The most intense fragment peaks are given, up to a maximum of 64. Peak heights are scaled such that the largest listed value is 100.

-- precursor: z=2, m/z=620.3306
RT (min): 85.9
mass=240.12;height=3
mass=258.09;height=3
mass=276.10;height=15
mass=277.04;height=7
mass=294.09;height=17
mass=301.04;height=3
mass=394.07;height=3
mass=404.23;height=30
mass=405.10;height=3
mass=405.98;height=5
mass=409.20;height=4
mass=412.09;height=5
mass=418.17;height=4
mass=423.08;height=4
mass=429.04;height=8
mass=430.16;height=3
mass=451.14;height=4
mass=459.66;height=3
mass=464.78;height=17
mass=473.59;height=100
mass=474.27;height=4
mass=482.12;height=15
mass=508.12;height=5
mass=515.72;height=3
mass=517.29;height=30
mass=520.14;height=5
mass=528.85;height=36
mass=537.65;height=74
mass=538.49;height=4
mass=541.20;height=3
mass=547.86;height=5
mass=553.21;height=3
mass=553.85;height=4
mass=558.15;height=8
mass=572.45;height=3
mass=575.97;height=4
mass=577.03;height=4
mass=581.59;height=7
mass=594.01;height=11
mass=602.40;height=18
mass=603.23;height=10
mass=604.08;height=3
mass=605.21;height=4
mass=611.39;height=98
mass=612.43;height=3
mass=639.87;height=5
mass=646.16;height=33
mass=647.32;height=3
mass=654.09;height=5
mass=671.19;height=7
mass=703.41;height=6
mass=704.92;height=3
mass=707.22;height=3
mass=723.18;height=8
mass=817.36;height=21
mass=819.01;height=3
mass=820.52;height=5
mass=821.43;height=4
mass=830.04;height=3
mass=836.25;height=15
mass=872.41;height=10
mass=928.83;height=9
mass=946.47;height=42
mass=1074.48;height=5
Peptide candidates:
#1 [TMTpro]-VLEGNEQF | 0.99
Elemental formula: C49[13C]7H87N11[15N]2O18 | Theoretical neutral mass: 1238.6468 Da | Precursor mass error: -0.1 ppm | Share of listed intensity explained: 44% | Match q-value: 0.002 | Neutral mass: 1238.647 Da | Residues whose order the peaks leave open: none
Explained peaks: 294.09 (y2), 423.08 (y3), 594.01 (y5), 723.18 (y6), 836.25 (y7), 404.23 (b1), 517.29 (b2), 646.16 (b3), 703.41 (b4), 817.36 (b5), 946.47 (b6), 1074.48 (b7), 276.10 (y2-H2O), 405.98 (y3-NH3), 520.14 (y4-NH3), 611.39 (prec-H2O^2+), 647.32 (b3 iso1)

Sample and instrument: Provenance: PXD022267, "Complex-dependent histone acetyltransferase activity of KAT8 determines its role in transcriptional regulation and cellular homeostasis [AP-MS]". Species of origin: Homo sapiens. Sample conditions: strain: THP-1; material: cells, anti-FLAG immunoprecipitate; treatment: anti-FLAG pull-down; mixed bait: parental, FLAG-KANSL2, FLAG-KANSL3, FLAG-KAT8. Peptides were generated by digestion with trypsin. Acquisition details: instrument Orbitrap Fusion Lumos, fragmentation CID. The fragment scans are low resolution (about ±0.5 m/z).